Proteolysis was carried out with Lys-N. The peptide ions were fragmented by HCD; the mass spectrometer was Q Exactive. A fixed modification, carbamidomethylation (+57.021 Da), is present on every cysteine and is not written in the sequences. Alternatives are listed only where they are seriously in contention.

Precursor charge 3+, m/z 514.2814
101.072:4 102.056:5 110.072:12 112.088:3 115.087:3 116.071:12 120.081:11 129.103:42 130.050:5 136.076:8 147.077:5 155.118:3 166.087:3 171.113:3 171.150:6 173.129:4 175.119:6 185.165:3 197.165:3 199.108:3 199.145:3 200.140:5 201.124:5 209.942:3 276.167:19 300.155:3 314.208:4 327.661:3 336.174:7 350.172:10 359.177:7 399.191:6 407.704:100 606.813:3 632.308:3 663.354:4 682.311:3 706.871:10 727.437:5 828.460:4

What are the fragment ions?
116.071  y1+ +P
359.177  y5++
407.704  y6++ +P
606.813  y10++
663.354  y11++ +L
706.871  y12++ +S
727.437  b7+
350.172  y5-H2O++
399.191  y6-NH3++
199.108  b2-NH3+
171.113  int VA
173.129  int SL-CO
201.124  int SL
314.208  int SLL
102.056  immonium E
112.088  immonium R-NH3

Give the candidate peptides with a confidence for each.
KSLLVADPRRCEP
Certainty: 0.99

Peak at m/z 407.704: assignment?
Peak m/z 407.704 -> y6++: the last 6 residues (PRRCEP), charge 2+.

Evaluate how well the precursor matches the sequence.
We calculate m/z 514.2803, so the error is +2.1 ppm.